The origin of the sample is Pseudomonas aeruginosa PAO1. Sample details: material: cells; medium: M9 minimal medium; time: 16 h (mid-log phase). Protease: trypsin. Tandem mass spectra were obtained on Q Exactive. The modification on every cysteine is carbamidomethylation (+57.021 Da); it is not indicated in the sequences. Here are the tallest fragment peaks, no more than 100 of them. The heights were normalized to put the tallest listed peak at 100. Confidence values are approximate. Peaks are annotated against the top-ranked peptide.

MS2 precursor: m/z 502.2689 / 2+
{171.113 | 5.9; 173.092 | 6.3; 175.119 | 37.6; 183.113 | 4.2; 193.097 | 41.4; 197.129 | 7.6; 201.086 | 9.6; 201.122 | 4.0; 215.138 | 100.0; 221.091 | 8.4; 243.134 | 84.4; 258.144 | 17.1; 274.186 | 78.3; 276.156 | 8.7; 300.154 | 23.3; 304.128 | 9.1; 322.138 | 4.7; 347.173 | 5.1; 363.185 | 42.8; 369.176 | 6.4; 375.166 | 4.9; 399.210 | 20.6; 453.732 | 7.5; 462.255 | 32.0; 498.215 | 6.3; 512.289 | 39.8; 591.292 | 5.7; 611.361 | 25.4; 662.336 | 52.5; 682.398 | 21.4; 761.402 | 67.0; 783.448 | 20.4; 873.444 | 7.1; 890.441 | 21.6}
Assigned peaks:
  215.14 a2
  243.13 b2
  761.40 y7
  662.34 y6
  363.19 y3
  462.26 y4
  300.15 internal EVA
  890.44 y8
  258.14 y2-H2O
  201.09 internal AE
  276.16 y2
  173.09 internal AE-CO
  171.11 internal VA
  591.29 y5
Assignment: LEVAEVSEK
Reliability: firm, 99%
Mods: none
Chemical formula: C43H74N10O17
Monoisotopic mass: 1002.5233 Da
Error: -0.1 ppm
Share of listed intensity explained: 57%
Backbone bonds with an ion: 7 of 8
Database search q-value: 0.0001
Observed mass: 1002.523 Da